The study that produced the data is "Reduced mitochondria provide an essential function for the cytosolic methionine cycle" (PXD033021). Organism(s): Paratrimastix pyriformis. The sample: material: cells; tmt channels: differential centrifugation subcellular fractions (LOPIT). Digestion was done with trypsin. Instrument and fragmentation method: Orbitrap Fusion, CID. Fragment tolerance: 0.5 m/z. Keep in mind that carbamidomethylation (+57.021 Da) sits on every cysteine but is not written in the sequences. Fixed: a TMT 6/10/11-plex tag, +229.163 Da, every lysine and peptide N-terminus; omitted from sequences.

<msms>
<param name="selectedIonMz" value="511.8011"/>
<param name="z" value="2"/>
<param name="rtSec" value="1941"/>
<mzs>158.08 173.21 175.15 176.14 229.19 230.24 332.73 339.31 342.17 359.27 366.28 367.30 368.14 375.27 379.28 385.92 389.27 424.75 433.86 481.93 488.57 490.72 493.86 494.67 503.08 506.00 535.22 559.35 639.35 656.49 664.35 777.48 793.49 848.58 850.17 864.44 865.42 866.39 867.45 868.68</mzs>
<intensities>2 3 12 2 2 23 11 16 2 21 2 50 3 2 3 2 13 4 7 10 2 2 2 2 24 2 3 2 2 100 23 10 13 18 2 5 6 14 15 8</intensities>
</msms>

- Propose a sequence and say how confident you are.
  HPAELAR [very strong, 99%]

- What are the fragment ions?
  158.08 [y1-NH3], 175.15 [y1], 229.19 [y2-NH3], 332.73 [b4 2+], 339.31 [a1], 359.27 [y3], 367.30 [b1], 368.14 [b1 iso1], 389.27 [b5 2+], 424.75 [b6 2+], 503.08 [p-H2O 2+], 535.22 [b3], 639.35 [y6-NH3], 656.49 [y6], 664.35 [b4], 777.48 [b5], 848.58 [b6]

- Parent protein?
  Glycosyl hydrolase family 13 catalytic domain-containing protein (PAPYR_8354, A0ABQ8UEV0), residues 380 to 386 (other genes whose proteins hold it: 1).